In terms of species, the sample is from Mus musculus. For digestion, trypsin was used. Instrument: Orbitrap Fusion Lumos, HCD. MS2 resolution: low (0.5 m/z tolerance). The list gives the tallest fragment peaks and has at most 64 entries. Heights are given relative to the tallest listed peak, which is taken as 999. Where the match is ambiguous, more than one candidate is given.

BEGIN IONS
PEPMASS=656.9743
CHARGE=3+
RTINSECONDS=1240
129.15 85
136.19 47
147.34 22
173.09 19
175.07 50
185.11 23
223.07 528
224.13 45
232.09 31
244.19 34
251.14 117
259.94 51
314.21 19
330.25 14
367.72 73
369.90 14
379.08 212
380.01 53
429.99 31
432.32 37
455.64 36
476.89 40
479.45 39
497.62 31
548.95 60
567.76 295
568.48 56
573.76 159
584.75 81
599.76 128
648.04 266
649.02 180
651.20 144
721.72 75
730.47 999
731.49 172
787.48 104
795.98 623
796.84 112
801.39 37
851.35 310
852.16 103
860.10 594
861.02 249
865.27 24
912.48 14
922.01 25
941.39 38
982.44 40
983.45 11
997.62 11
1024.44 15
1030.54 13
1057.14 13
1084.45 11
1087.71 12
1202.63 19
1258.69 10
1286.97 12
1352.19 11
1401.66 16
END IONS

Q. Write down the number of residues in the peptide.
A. Length: 16 residues.

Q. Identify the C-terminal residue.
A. That is lysine (K).

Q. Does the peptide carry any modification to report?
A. None.

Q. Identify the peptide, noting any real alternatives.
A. SYQMPVRDEESESQRK [very strong]

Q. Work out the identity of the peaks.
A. 129.15 [y1-H2O], 136.19 [imm Y], 147.34 [y1], 223.07 [a2], 251.14 [b2], 259.94 [y4²⁺], 367.72 [y6²⁺], 379.08 [b3], 380.01 [b3+i], 567.76 [y14-H2O³⁺], 573.76 [y14³⁺], 651.20 [parent-H2O³⁺], 730.47 [y12²⁺], 795.98 [y13²⁺], 851.35 [y14-H2O²⁺ or y14-NH3²⁺], 860.10 [y14²⁺], 941.39 [y15²⁺]

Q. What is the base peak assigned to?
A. The ion y12²⁺ gives the peak at m/z 730.47; it corresponds to the last 12 residues (PVRDEESESQRK), charge 2+.

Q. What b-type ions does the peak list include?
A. b2 and b3.